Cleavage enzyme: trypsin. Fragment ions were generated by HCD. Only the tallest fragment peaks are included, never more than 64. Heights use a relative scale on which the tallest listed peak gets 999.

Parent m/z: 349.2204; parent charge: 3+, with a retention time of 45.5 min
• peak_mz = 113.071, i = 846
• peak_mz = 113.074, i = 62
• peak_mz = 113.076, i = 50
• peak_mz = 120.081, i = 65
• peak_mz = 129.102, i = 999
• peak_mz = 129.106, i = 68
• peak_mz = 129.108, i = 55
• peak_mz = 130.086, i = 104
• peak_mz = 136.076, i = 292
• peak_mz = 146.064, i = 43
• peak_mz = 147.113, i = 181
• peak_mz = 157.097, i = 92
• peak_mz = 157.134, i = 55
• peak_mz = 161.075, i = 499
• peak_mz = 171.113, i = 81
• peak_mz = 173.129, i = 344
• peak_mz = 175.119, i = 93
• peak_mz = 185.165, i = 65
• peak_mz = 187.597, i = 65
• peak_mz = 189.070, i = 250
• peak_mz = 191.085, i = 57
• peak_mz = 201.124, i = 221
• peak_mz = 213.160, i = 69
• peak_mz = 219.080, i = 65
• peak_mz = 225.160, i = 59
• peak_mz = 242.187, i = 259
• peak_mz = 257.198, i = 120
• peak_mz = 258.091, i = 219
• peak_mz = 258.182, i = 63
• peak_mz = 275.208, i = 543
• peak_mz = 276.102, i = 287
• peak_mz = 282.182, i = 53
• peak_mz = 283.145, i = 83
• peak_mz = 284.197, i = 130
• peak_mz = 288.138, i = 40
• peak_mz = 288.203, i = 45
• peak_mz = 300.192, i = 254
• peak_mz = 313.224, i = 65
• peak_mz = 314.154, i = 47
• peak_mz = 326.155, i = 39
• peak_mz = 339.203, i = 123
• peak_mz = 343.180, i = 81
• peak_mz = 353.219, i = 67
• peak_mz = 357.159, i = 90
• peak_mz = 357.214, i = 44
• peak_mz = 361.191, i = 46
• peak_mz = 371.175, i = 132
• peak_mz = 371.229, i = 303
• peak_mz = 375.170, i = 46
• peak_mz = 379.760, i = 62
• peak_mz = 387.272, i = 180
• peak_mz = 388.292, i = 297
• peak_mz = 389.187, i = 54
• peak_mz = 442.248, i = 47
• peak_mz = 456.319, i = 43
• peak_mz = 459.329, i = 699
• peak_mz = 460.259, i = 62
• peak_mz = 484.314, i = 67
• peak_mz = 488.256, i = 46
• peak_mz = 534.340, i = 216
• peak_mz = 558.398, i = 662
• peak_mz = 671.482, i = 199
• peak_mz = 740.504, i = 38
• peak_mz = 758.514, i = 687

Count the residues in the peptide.
10 residues.

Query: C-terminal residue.
Lysine (K).

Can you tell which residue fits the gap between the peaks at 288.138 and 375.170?
Peak-to-peak difference 87.032; matches serine (S), residue mass 87.032.

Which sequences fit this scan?
VGMSLVALKK (almost certain, 99%)

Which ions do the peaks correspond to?
129.102 is a2, 130.086 is y1-NH3, 147.113 is y1, 157.097 is b2, 161.075 is int(GM-CO), 171.113 is int(VA), 173.129 is int(SL-CO), 185.165 is int(LV-CO), 189.070 is int(GM), 191.085 is int(MS-CO), 201.124 is int(SL), 213.160 is int(LV), 219.080 is int(MS), 242.187 is int(LK), 257.198 is y2-H2O, 258.091 is int(GMS-H2O), 258.182 is y2-NH3, 275.208 is y2, 276.102 is int(GMS), 282.182 is int(SLV-H2O), 284.197 is int(LVA), 288.138 is b3, 300.192 is int(SLV), 313.224 is int(ALK), 357.159 is b4-H2O, 371.229 is int(SLVA), 375.170 is b4, 379.760 is y7^2+, 388.292 is y3, 389.187 is int(GMSL), 459.329 is y4, 460.259 is a5, 488.256 is b5, 558.398 is y5, 671.482 is y6, 740.504 is y7-H2O, 758.514 is y7

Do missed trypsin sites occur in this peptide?
1 skipped, after K9.

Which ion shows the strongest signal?
That's a2 at m/z 129.102, in other words the first 2 residues (VG), charge 1+, minus CO.

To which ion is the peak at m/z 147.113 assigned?
You are looking at y1 at m/z 147.113, which corresponds to the last residue (K), charge 1+.

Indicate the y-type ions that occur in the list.
y1, y2, y3, y4, y5, y6 and y7.